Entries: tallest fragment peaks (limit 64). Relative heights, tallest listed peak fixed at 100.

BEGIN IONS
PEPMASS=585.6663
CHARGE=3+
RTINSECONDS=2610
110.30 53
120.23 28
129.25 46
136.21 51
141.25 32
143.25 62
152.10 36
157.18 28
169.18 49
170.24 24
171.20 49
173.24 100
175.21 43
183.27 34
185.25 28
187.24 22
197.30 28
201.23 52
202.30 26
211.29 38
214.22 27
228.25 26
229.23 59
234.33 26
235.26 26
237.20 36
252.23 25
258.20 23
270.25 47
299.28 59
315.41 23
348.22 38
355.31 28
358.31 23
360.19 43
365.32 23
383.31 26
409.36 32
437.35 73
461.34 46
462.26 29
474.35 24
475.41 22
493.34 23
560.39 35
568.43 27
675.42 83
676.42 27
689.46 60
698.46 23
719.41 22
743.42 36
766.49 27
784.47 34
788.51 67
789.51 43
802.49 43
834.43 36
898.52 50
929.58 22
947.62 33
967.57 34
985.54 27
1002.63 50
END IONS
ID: AFKGEPLPLLSQVAER
Confidence in the match: confident, 99%
Alternative assignments: n/a
Elemental formula: C80H131N21O23
Error: +2.5 ppm
Matched intensity: 13%
Cleavages seen: 5 of 15
Fragment assignments:
immonium F: 120.23
y1-H2O: 157.18
y1: 175.21
y3-NH3: 358.31
y4: 474.35
b11-H2O(2+): 568.43
y6: 689.46
b7: 743.42
y7: 802.49

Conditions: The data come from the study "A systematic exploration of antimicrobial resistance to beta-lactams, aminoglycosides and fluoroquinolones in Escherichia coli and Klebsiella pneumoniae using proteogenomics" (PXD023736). Sample: Escherichia coli. Experimental condition: material: cell pellet; medium: Mueller-Hinton II broth; time: overnight culture. The protease used was trypsin. Instrument = Orbitrap Fusion Lumos; fragmentation = HCD. The fragment scans are low resolution (about ±0.5 m/z).